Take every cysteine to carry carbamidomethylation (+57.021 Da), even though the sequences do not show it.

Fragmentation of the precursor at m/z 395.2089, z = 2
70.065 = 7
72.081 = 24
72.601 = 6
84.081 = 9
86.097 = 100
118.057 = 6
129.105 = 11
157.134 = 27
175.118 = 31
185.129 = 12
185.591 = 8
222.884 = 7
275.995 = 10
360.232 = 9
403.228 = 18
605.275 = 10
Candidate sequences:
* IASDIDR (more likely than not)
Peak assignments:
m/z 86.097: imm. L/I
m/z 175.118: y1
m/z 157.134: a2
m/z 403.228: y3
m/z 185.129: b2

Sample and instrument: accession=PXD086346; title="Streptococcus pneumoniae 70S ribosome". This one is from Streptococcus pneumoniae TIGR4. Conditions of this sample: strain: TIGR4; material: purified 70S ribosome; genotype: wild type; extract: in-gel trypsin digest, three gel slices. The proteins were cleaved with trypsin. For these measurements the instrument was Q Exactive HF.